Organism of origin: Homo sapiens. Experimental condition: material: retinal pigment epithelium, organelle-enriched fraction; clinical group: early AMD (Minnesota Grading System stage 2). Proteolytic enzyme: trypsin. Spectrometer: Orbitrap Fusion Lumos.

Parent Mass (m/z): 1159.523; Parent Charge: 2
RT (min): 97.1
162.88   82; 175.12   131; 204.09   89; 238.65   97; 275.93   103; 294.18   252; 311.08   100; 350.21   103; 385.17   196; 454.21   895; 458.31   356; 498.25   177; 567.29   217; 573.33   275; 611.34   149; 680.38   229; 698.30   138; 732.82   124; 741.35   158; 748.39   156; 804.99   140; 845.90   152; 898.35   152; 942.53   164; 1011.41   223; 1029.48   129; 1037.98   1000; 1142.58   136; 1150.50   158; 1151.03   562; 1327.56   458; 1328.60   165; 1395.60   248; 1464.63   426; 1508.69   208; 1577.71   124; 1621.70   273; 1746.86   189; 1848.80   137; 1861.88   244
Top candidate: QDPGTELLHC(+57.02)ENEDLIC(+57.02)FK - 99%
Modifications: carbamidomethylation on C10 and carbamidomethylation on C17 | Elemental formula: C98H152N26O35S2 | Explained intensity: 58% | From protein: Adenosine 5'-monophosphoramidase HINT3 (HINT3, Q9NQE9) | Location: 57-75 | Protein's organism: Homo sapiens | Order taken from the database: Q1-D2, P3-E6, C10-D14, F18-K19
Annotation: 294.18: y2+ +FK, 454.21: y3+ +C(+57.02), 567.29: y4+ +I, 680.38: y5+ +L, 1327.56: y10+, 1464.63: y11+ +H, 732.82: y11++, 1577.71: y12+ +L, 845.90: y13++ +L, 1037.98: y17++, 741.35: b7+, 1029.48: y17-NH3++, 1150.50: precursor-H2O++, 1151.03: precursor-NH3++, 385.17: PGTE internal, 498.25: PGTEL internal, 611.34: PGTELL internal